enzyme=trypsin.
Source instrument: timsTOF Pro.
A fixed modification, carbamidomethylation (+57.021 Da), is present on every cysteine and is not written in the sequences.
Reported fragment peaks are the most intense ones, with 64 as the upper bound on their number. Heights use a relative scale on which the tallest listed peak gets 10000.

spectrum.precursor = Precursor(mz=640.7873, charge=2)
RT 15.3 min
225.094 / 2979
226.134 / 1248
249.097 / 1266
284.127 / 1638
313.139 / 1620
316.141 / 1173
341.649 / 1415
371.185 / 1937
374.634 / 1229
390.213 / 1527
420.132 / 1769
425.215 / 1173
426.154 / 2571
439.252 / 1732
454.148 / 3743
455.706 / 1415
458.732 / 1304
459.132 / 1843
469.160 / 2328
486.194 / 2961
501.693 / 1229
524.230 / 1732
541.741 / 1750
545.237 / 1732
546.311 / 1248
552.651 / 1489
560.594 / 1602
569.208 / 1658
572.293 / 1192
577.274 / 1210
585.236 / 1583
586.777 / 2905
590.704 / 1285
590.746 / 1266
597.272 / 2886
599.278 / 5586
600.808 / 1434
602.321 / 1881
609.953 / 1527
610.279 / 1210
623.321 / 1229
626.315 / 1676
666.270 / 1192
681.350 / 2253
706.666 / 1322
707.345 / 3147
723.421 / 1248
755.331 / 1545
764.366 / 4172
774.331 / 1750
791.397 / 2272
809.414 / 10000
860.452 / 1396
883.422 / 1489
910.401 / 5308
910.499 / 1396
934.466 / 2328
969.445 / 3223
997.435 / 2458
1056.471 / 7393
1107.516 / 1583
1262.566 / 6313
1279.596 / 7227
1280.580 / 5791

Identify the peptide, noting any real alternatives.
SHSCPLLDSHQ
ID confidence: very high

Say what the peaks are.
y7 at 809.414; y9 at 1056.471; y5 at 599.278; b8 at 910.401; b4-18 at 454.148; y8 at 969.445; b2 at 225.094; y4 at 486.194; y10(2+) at 597.272; b9 at 997.435; y4-17 at 469.160; y7-18 at 791.397; PLLD internal at 439.252; b5 at 569.208; b6(2+) at 341.649; b8(2+) at 455.706

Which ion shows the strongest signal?
Ion y7 is the peak at m/z 809.414: the last 7 residues (PLLDSHQ), charge 1+.

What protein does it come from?
Growth arrest-specific 6 (gas6, A0A8C9YHX8, Sander lucioperca), residues 647 to 657.

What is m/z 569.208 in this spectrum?
You are looking at b5 at m/z 569.208, which corresponds to the first 5 residues (SHSCP), charge 1+.